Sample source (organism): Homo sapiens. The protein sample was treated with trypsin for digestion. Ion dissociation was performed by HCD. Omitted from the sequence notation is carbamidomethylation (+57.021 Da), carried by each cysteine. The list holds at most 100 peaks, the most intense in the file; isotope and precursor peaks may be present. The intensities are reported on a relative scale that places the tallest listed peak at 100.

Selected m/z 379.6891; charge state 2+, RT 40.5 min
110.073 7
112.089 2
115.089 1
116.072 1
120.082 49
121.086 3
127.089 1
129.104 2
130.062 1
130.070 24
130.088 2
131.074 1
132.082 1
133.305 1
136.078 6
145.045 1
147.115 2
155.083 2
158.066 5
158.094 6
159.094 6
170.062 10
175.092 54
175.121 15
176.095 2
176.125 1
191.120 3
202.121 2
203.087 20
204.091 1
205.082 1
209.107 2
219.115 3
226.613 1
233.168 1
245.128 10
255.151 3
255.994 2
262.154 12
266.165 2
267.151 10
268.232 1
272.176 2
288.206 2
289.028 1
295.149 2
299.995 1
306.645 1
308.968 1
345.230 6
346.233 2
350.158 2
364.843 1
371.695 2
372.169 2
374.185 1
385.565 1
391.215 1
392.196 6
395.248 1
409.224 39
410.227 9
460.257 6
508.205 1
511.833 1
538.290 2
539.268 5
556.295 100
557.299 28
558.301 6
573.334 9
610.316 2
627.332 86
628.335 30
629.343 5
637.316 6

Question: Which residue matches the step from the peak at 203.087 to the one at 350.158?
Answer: They sit 147.071 apart, and that matches phenylalanine (F) (residue mass 147.068).

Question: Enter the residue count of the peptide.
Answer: Residues: 6.

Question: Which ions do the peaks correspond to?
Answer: 175.12 y1, 262.15 y2, 409.22 y3, 556.30 y4, 627.33 y5, 203.09 b2, 350.16 b3, 158.09 y1-NH3, 245.13 y2-NH3, 391.22 y3-H2O, 392.20 y3-NH3, 539.27 y4-NH3, 175.09 a2, 191.12 internal-AF-CO, 219.12 internal-AF, 267.15 internal-FF-CO, 295.15 internal-FF, 112.09 R-NH3 immonium, 120.08 F immonium, 121.09 F immonium M+1, 176.10 a2 M+1, 176.13 y1 M+1, 204.09 b2 M+1, 410.23 y3 M+1, 557.30 y4 M+1, 558.30 y4 M+2, 628.34 y5 M+1, 629.34 y5 M+2

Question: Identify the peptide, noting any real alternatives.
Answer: MAFFSR - 0.99

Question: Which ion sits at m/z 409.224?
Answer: What appears at m/z 409.224 is y3, namely the last 3 residues (FSR), charge 1+.

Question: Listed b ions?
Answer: b2 and b3.

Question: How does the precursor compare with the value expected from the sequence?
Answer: The mass error is +7.3 ppm, as the calculated m/z is 379.6863.